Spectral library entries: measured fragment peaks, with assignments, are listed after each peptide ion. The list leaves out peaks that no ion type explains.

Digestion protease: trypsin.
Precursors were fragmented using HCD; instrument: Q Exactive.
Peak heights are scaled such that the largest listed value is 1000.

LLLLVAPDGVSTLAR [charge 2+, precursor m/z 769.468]
-----
175.119 = 282 (y1+)
199.180 = 222 (a2+)
227.175 = 542 (b2+)
326.243 = 168 (int(LLV))
340.259 = 501 (b3+)
397.280 = 102 (int(LLVA))
439.328 = 170 (int(LLLV))
453.343 = 157 (b4+)
458.248 = 77 (y9++)
915.489 = 1000 (y9+)
986.524 = 729 (y10+)
1085.595 = 413 (y11+)
1198.684 = 134 (y12+)
-----
How sure: firm, 99%

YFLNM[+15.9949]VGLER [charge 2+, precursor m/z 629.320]
-----
120.081 = 767 (imm F)
136.076 = 763 (imm Y)
175.119 = 473 (y1+)
283.144 = 1000 (a2+)
304.162 = 85 (y2+)
311.138 = 633 (b2+)
399.222 = 93 (int(VGLE))
474.265 = 539 (y4+)
547.788 = 89 (y9++)
573.335 = 248 (y5+)
770.415 = 270 (y7-CH4SO+)
834.412 = 478 (y7+)
947.500 = 602 (y8+)
-----
How sure: firm, 99%

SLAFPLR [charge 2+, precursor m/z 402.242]
-----
60.045 = 34 (a1+)
70.066 = 125 (imm P)
86.097 = 479 (imm L/I)
120.081 = 126 (imm F)
157.133 = 21 (int(LA-CO))
173.128 = 1000 (a2+)
175.119 = 175 (y1+)
185.129 = 23 (int(LA))
201.123 = 320 (b2+)
211.144 = 17 (int(PL))
272.160 = 78 (b3+)
288.203 = 46 (y2+)
368.229 = 66 (y3-NH3+)
385.256 = 203 (y3+)
532.324 = 151 (y4+)
603.360 = 464 (y5+)
-----
How sure: firm, 99%